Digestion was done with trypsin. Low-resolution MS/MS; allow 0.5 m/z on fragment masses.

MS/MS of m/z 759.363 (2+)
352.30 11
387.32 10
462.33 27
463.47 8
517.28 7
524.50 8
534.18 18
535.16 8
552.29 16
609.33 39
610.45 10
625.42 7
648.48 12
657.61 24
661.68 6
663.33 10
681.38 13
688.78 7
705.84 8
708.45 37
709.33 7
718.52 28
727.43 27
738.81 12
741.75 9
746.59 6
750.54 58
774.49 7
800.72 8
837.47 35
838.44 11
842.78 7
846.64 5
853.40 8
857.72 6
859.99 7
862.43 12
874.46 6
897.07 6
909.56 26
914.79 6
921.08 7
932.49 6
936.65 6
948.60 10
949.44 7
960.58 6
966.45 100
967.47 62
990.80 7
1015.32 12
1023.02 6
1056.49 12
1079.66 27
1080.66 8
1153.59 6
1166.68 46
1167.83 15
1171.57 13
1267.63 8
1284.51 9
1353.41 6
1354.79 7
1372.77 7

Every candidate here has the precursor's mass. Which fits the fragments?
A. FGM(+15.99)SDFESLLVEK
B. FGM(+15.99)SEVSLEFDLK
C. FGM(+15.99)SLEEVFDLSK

C
The counts of b and y ions that match are 5 for A, 4 for B and 15 for C.

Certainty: 99%
Assigned peaks: b3 = 352.30, y4 = 462.33, y4 isotope = 463.47, b5-H2O = 534.18, b5-H2O isotope = 535.16, b5 = 552.29, y5 = 609.33, y5 isotope = 610.45, y11-H2O^2 = 648.48, y11^2 = 657.61, b6-H2O = 663.33, b6 = 681.38, y6 = 708.45, y6 isotope = 709.33, prec-H2O^2 = 750.54, y7 = 837.47, y7 isotope = 838.44, b8 = 909.56, y8-H2O = 948.60, y8 = 966.45, y8 isotope = 967.47, b9 = 1056.49, y9 = 1079.66, y9 isotope = 1080.66, b10-H2O = 1153.59, y10 = 1166.68, y10 isotope = 1167.83, b10 = 1171.57, b11-NH3 = 1267.63, b11 = 1284.51